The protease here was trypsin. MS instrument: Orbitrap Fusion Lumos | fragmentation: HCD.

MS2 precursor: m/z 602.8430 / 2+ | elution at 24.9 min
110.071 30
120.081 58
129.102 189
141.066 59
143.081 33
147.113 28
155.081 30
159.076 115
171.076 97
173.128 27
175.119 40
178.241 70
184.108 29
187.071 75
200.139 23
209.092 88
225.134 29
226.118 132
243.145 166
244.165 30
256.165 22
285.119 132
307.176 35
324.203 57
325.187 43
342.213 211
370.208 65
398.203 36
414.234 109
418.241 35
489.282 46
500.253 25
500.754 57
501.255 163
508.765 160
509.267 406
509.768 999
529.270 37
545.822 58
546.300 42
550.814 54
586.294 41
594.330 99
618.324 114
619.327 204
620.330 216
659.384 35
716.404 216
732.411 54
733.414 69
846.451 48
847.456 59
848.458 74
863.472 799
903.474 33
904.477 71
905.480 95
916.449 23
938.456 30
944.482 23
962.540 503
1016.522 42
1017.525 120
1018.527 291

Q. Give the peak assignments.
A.
y1: 175.119
y4: 418.241
y7: 716.404
y8: 863.472
y9: 962.540
y10++: 545.822
b2: 243.145
b3: 342.213
b4: 489.282
b5: 546.300
b6: 659.384
y8-NH3: 846.451
b2-H2O: 225.134
b2-NH3: 226.118
b3-H2O: 324.203
b3-NH3: 325.187
precursor-NH3++: 594.330
imm F: 120.081

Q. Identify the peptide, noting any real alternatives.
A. NKVFGLQGVSR
Confidence: almost certain

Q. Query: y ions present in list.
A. y1, y4, y7, y8, y9 and y10.

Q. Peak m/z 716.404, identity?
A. The peak at m/z 716.404 belongs to y7, i.e. the last 7 residues (GLQGVSR), charge 1+.

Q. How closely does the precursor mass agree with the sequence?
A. Taking 602.8435 as the calculated m/z, the error equals -0.8 ppm.

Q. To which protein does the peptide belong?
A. Dihydropyrimidinase-related protein 1 (CRMP1, Q14194), residues 486 to 496.